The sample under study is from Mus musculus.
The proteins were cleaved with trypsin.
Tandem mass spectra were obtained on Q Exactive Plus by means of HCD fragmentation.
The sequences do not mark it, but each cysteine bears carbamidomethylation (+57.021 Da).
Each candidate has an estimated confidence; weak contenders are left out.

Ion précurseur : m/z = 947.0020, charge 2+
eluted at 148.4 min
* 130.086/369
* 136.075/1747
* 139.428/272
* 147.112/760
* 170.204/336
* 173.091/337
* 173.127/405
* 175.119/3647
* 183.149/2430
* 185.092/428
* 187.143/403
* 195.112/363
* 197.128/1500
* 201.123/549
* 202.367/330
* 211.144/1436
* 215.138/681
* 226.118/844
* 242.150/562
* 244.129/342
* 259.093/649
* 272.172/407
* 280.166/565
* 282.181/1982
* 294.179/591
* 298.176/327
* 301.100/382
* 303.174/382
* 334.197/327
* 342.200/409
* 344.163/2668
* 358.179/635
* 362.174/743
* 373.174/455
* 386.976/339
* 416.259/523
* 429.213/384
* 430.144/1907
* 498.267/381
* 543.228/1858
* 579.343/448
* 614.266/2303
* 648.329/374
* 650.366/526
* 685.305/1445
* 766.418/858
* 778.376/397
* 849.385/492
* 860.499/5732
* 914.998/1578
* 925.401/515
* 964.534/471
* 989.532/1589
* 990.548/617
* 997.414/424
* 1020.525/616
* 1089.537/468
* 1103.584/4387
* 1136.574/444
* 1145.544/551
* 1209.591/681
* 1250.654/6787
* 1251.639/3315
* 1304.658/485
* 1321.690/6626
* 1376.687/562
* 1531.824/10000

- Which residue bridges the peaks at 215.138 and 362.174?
  That is a gap of 147.036, so it matches methionine (M) with oxidation (residue mass 147.035).

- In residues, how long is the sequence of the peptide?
  The peptide has 16 residues.

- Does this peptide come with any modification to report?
  Yes, it carries oxidation on M3.

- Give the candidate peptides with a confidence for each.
  ITM(ox)PIAFNEPLSFLQR
Reliability: near certain

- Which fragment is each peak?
  173.127: int. LS-28; 175.119: y1; 183.149: int. PI-28; 187.143: a2; 197.128: b2-18; 201.123: int. LS; 211.144: int. PI; 215.138: b2; 242.150: int. LQ; 282.181: int. PIA; 298.176: b3-64; 303.174: y2; 344.163: b3-18; 358.179: int. M(ox)PI; 362.174: b3; 416.259: y3; 429.213: int. M(ox)PIA; 650.366: y5; 766.418: y13^2; 860.499: y7; 914.998: prec-64^2; 989.532: y8; 1103.584: y9; 1250.654: y10; 1304.658: y11-17; 1321.690: y11; 1531.824: y13

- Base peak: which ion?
  m/z 1531.824 corresponds to y13, i.e. the last 13 residues (PIAFNEPLSFLQR), charge 1+.

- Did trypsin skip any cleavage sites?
  There are none.

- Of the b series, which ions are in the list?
  b2 and b3.